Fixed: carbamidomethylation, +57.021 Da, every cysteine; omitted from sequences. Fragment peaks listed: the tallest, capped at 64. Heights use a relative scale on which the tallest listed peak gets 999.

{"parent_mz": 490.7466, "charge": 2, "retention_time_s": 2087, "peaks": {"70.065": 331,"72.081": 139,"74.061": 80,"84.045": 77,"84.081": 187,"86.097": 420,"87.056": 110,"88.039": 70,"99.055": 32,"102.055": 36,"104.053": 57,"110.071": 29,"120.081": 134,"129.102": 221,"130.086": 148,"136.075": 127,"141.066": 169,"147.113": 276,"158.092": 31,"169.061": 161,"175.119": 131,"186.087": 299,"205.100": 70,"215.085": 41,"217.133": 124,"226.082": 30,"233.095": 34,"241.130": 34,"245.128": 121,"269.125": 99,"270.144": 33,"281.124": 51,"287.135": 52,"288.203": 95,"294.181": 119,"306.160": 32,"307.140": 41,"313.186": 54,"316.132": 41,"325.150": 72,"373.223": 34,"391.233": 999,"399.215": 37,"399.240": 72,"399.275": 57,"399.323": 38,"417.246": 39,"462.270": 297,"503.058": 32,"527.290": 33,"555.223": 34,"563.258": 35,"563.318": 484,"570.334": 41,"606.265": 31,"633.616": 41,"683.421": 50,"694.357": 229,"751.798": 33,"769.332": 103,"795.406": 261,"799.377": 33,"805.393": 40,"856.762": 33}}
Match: ANTMTAPFK (confidence 99%)
PTMs: none
Precursor error: -1.1 ppm
Intensity explained: 67%
Bond coverage: 7 of 8
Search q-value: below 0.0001
From protein: Calponin (G4LUS0)
Residues: 86-94
Peaks accounted for:
70.065: imm. P
74.061: imm. T
84.081: imm. K-NH3
87.056: imm. N
104.053: imm. M
120.081: imm. F
129.102: y1-H2O
130.086: y1-NH3
147.113: y1
158.092: a2
169.061: b2-NH3
186.087: b2
205.100: TM-CO internal
215.085: TM-H2O internal
217.133: PF-CO internal
233.095: TM internal
245.128: PF internal
269.125: b3-H2O
270.144: TAP internal
287.135: b3
294.181: y2
373.223: y3-H2O
391.233: y3
462.270: y4
563.318: y5
694.357: y6
795.406: y7

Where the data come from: Taxon: Schistosoma mansoni. Dissected worm fragments were sonicated, denatured with RapiGest, reduced, alkylated and trypsin-digested; 700 ng of peptides per run were separated over a 90 min gradient on a Q Exactive HF in positive mode with Top16 DDA. Conditions of this sample: material: esophageal fragment of adult worm; time: adult, 45 days after mouse infection. Enzyme: trypsin. The instrument used was Q Exactive HF.